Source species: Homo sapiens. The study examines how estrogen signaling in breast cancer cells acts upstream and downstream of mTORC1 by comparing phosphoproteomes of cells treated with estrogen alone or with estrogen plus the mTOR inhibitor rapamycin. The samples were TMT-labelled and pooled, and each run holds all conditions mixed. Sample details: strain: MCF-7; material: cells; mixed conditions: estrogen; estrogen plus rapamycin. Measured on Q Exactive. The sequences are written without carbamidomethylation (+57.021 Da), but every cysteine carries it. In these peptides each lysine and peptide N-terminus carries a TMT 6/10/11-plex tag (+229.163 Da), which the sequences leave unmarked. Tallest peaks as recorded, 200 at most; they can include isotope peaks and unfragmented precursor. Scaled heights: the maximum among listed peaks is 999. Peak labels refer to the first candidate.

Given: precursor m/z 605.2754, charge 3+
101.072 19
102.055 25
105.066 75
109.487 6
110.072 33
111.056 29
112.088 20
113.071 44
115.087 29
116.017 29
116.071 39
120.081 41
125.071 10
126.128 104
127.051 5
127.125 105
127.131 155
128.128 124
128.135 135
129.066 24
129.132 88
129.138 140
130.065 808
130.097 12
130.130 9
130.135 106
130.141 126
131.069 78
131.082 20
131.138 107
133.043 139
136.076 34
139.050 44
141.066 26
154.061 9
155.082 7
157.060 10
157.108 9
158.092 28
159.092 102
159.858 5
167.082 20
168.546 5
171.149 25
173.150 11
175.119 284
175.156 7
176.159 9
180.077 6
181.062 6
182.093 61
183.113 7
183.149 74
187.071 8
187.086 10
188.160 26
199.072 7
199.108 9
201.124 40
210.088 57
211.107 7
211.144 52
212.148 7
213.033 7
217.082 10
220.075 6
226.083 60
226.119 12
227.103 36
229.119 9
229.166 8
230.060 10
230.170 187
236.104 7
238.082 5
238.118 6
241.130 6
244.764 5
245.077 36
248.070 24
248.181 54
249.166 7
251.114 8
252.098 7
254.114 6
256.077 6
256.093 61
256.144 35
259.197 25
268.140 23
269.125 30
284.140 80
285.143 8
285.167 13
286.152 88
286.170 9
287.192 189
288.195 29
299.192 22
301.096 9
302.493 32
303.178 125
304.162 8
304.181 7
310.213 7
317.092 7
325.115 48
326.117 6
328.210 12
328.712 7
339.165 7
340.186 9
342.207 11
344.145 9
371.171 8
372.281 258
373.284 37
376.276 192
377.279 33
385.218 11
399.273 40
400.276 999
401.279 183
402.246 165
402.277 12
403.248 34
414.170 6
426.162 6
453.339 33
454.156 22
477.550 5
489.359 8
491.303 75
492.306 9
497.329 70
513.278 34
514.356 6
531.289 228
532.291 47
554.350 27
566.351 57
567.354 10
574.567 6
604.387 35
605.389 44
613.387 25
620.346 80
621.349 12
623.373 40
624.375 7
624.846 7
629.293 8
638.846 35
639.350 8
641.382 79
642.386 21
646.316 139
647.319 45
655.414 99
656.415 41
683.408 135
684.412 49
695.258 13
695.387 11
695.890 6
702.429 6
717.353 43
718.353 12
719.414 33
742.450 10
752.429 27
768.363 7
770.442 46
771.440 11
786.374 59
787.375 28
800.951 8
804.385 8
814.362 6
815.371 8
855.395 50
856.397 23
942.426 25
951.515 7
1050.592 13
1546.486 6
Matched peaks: 175.12 y_1 +R, 303.18 y_2 +Q, 402.25 y_3 +V, 531.29 y_4 +E, 646.32 y_5 +D, 717.35 y_6 +A, 287.19 b_1 +G, 400.28 b_2 +L, 497.33 b_3 +P, 683.41 b_4 +W, 770.44 b_5 +S, 157.11 y_1-H2O, 158.09 y_1-NH3, 285.17 y_2-H2O, 286.15 y_2-NH3, 385.22 y_3-NH3, 513.28 y_4-H2O, 629.29 y_5-NH3, 786.37 y_7-H3PO4, 752.43 b_5-H2O, 259.20 a_1, 372.28 a_2, 655.41 a_4, 742.45 a_5, 183.15 internal-LP-CO, 187.07 internal-AD, 201.12 internal-EV-CO, 211.11 internal-EV-H2O, 211.14 internal-LP, 217.08 internal-DE-CO, 220.08 internal-SC-CO, 229.12 internal-EV, 230.06 internal-SC-H2O, 245.08 internal-DE, 248.07 internal-SC, 256.14 internal-PW-CO, 284.14 internal-PW, 344.15 internal-DEV, 371.17 internal-PWS, 101.07 immonium Q, 102.06 immonium E, 112.09 immonium R-NH3, 133.04 immonium C(cam), 159.09 immonium W, 230.17 tag ion, 126.13 tag reporter, 127.13 tag reporter, 127.13 tag reporter, 128.13 tag reporter, 128.14 tag reporter, 129.13 tag reporter, 129.14 tag reporter, 130.13 tag reporter, 130.14 tag reporter, 130.14 tag reporter, 131.14 tag reporter, 212.15 internal-LP iso1, 285.14 internal-PW iso1, 288.20 b_1 iso1, 304.18 y_2 iso1, 373.28 a_2 iso1, 401.28 b_2 iso1, 402.28 b_2 iso2, 403.25 y_3 iso1, 532.29 y_4 iso1, 647.32 y_5 iso1, 656.42 a_4 iso1, 684.41 b_4 iso1, 718.35 y_6 iso1, 771.44 b_5 iso1, 787.38 y_7-H3PO4 iso1
Possible identities:
* GLPWSCS(+79.97)ADEVQR 98%
Modified residues: phosphorylation on S7 | Calculated mass: 1812.8069 Da | Backbone bonds with an ion: 11 of 12 | Protein match: Heterogeneous nuclear ribonucleoprotein H (HNRNPH1, P31943) | Location: 17-29 | Measured neutral mass: 1812.804 Da | Order taken from the database: C6-S7